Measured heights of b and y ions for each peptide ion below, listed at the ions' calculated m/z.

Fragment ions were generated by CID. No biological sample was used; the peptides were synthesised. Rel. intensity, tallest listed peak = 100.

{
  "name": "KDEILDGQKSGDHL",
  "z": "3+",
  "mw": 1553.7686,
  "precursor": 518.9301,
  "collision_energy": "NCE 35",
  "peaks": [[244.129, 5, "b2"], [269.161, 8, "y2"], [328.672, 4, "y6^2+"], [357.687, 5, "b6^2+"], [373.172, 4, "b3"], [384.188, 5, "y3"], [386.198, 3, "b7^2+"], [392.701, 3, "y7^2+"], [421.212, 81, "y8^2+"], [441.209, 6, "y4"], [450.227, 2, "b8^2+"], [478.725, 8, "y9^2+"], [486.256, 19, "b4"], [514.275, 2, "b9^2+"], [528.241, 16, "y5"], [535.267, 9, "y10^2+"], [557.791, 2, "b10^2+"], [586.301, 2, "b11^2+"], [591.809, 11, "y11^2+"], [599.340, 5, "b5"], [643.815, 31, "b12^2+"], [656.336, 32, "y6"], [712.344, 45, "b13^2+"], [713.844, 82, "y13^2+"], [714.367, 100, "b6"], [771.388, 6, "b7"], [841.416, 4, "y8"], [899.447, 5, "b8"], [956.443, 3, "y9"], [1069.527, 2, "y10"]]
}

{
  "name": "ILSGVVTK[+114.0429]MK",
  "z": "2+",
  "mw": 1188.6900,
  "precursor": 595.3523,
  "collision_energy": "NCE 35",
  "peaks": [[227.175, 20, "b2"], [278.153, 8, "y2"], [314.207, 9, "b3"], [371.229, 2, "b4"], [410.241, 2, "y6^2+"], [438.752, 3, "y7^2+"], [470.297, 25, "b5"], [482.268, 57, "y8^2+"], [520.291, 20, "y3"], [522.299, 23, "b9^2+"], [538.810, 36, "y9^2+"], [569.366, 17, "b6"], [621.339, 49, "y4"], [670.413, 6, "b7"], [720.407, 82, "y5"], [819.476, 10, "y6"], [876.497, 20, "y7"], [912.551, 10, "b8"], [963.529, 100, "y8"], [1043.592, 11, "b9"], [1076.613, 3, "y9"]]
}

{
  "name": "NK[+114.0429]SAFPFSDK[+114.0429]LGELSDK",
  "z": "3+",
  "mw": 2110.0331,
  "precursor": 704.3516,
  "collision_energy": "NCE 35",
  "peaks": [[262.140, 7, "y2"], [324.664, 2, "y6^2+"], [331.666, 10, "b5^2+"], [349.172, 16, "y3"], [357.188, 41, "b2"], [380.193, 9, "b6^2+"], [381.206, 4, "y7^2+"], [444.220, 14, "b3"], [453.727, 3, "b7^2+"], [462.256, 23, "y4"], [497.243, 2, "b8^2+"], [502.275, 21, "y8^2+"], [515.257, 6, "b4"], [554.757, 4, "b9^2+"], [559.788, 17, "y9^2+"], [591.298, 10, "y5"], [603.304, 28, "y10^2+"], [648.320, 94, "y6"], [662.326, 89, "b5"], [675.826, 31, "b10^2+"], [676.838, 22, "y11^2+"], [725.365, 77, "y12^2+"], [732.367, 15, "b11^2+"], [759.378, 6, "b6"], [760.878, 12, "b12^2+"], [761.404, 57, "y7"], [798.899, 36, "y13^2+"], [825.400, 20, "b13^2+"], [834.417, 47, "y14^2+"], [877.933, 100, "y15^2+"], [881.942, 16, "b14^2+"], [906.447, 13, "b7"], [925.458, 50, "b15^2+"], [982.971, 18, "b16^2+"], [993.479, 9, "b8"], [999.002, 12, "y16^2+"], [1003.542, 11, "y8"], [1108.506, 11, "b9"], [1118.569, 6, "y9"], [1205.601, 15, "y10"], [1352.669, 2, "y11"], [1449.722, 3, "y12"]]
}

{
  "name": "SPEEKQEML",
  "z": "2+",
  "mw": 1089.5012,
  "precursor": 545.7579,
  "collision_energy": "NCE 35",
  "peaks": [[185.092, 6, "b2"], [263.142, 11, "y2"], [286.140, 7, "b5^2+"], [314.135, 7, "b3"], [350.169, 4, "b6^2+"], [389.194, 4, "y6^2+"], [392.185, 4, "y3"], [414.690, 11, "b7^2+"], [443.177, 11, "b4"], [453.715, 7, "y7^2+"], [480.211, 100, "b8^2+"], [502.242, 36, "y8^2+"], [520.244, 11, "y4"], [571.272, 7, "b5"], [648.339, 10, "y5"], [699.331, 7, "b6"], [777.381, 13, "y6"], [828.373, 25, "b7"], [906.424, 11, "y7"], [959.414, 24, "b8"]]
}

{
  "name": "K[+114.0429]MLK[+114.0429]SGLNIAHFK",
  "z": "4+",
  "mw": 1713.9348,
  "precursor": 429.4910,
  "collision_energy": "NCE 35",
  "peaks": [[147.113, 2, "y1"], [244.138, 2, "b3^2+"], [251.642, 3, "y4^2+"], [294.181, 6, "y2"], [300.508, 1, "y8^3+"], [308.184, 6, "y5^2+"], [329.519, 7, "y9^3+"], [365.206, 56, "y6^2+"], [367.534, 2, "b8^3+"], [374.186, 19, "b2"], [405.229, 6, "b9^3+"], [408.723, 14, "b5^2+"], [410.231, 39, "y10^3+"], [421.748, 10, "y7^2+"], [437.234, 2, "b6^2+"], [447.926, 44, "y11^3+"], [450.259, 34, "y8^2+"], [474.594, 2, "b11^3+"], [487.270, 21, "b3"], [491.606, 4, "y12^3+"], [493.776, 100, "b7^2+"], [502.277, 20, "y4"], [523.617, 2, "b12^3+"], [550.798, 8, "b8^2+"], [607.340, 6, "b9^2+"], [614.844, 14, "y10^2+"], [615.361, 23, "y5"], [642.858, 1, "b10^2+"], [671.385, 8, "y11^2+"], [711.388, 3, "b11^2+"], [729.408, 6, "b4"], [736.906, 1, "y12^2+"]]
}

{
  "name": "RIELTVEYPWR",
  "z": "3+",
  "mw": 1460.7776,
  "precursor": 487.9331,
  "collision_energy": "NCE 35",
  "peaks": [[175.119, 4, "y1"], [229.629, 22, "y3^2+"], [307.187, 6, "b5^2+"], [311.161, 31, "y4^2+"], [356.721, 18, "b6^2+"], [361.198, 6, "y2"], [375.682, 22, "y5^2+"], [399.235, 3, "b3"], [421.243, 64, "b7^2+"], [425.216, 30, "y6^2+"], [458.251, 100, "y3"], [502.774, 49, "b8^2+"], [512.319, 7, "b4"], [551.301, 4, "b9^2+"], [596.803, 5, "y9^2+"], [613.367, 33, "b5"], [621.314, 74, "y4"], [644.340, 2, "b10^2+"], [712.435, 38, "b6"], [750.357, 56, "y5"], [841.478, 46, "b7"], [849.425, 4, "y6"], [1004.541, 6, "b8"]]
}

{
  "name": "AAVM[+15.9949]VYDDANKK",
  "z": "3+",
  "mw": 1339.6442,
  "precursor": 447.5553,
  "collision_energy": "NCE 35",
  "peaks": [[143.081, 5, "b2"], [230.648, 1, "y4^2+"], [242.150, 1, "b3"], [288.161, 2, "y5^2+"], [389.185, 2, "b4"], [427.206, 4, "y7^2+"], [488.254, 1, "b5"], [550.258, 26, "y9^2+"], [599.792, 100, "y10^2+"], [635.311, 18, "y11^2+"]]
}

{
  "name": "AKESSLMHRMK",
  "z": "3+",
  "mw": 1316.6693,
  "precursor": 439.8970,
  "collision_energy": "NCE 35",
  "peaks": [[147.113, 1, "y1"], [200.139, 6, "b2"], [286.160, 3, "y4^2+"], [329.182, 2, "b3"], [351.681, 3, "y5^2+"], [408.223, 2, "y6^2+"], [416.214, 13, "b4"], [434.254, 12, "y3"], [451.739, 1, "y7^2+"], [495.255, 16, "y8^2+"], [520.769, 3, "b9^2+"], [559.776, 100, "y9^2+"], [571.313, 7, "y4"], [586.289, 9, "b10^2+"], [616.330, 3, "b6"], [623.823, 4, "y10^2+"], [702.354, 2, "y5"]]
}

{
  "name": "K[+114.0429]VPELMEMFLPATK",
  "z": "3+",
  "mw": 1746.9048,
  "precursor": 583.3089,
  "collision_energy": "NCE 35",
  "peaks": [[248.160, 2, "y2"], [319.198, 1, "y3"], [338.705, 3, "y6^2+"], [341.200, 2, "b5^2+"], [342.214, 19, "b2"], [404.225, 15, "y7^2+"], [406.720, 7, "b6^2+"], [416.250, 100, "y4"], [468.747, 10, "y8^2+"], [471.242, 41, "b7^2+"], [529.334, 45, "y5"], [534.267, 11, "y9^2+"], [536.762, 71, "b8^2+"], [568.309, 4, "b4"], [610.296, 30, "b9^2+"], [666.838, 62, "b10^2+"], [676.403, 77, "y6"], [681.393, 17, "b5"], [703.857, 14, "y12^2+"], [715.365, 3, "b11^2+"], [750.883, 4, "b12^2+"], [801.407, 15, "b13^2+"], [807.443, 23, "y7"], [812.433, 19, "b6"], [936.486, 10, "y8"], [941.476, 20, "b7"], [1072.517, 3, "b8"]]
}

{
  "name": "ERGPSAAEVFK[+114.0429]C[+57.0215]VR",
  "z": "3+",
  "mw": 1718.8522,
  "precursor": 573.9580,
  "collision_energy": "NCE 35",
  "peaks": [[175.119, 11, "y1"], [274.187, 10, "y2"], [286.151, 3, "b2"], [299.651, 4, "b6^2+"], [335.169, 5, "b7^2+"], [338.682, 18, "y4^2+"], [343.172, 1, "b3"], [399.691, 24, "b8^2+"], [412.216, 90, "y5^2+"], [434.218, 67, "y3"], [440.225, 14, "b4"], [449.225, 28, "b9^2+"], [461.750, 69, "y6^2+"], [522.759, 9, "b10^2+"], [526.271, 7, "y7^2+"], [527.257, 4, "b5"], [561.790, 14, "y8^2+"], [597.308, 2, "y9^2+"], [598.294, 16, "b6"], [640.824, 2, "y10^2+"], [643.828, 23, "b11^2+"], [669.331, 30, "b7"], [676.356, 81, "y4"], [689.351, 3, "y11^2+"], [717.862, 5, "y12^2+"], [723.843, 11, "b12^2+"], [773.378, 39, "b13^2+"], [798.374, 83, "b8"], [823.424, 100, "y5"], [897.442, 48, "b9"], [922.493, 21, "y6"], [1044.511, 12, "b10"], [1051.535, 4, "y7"]]
}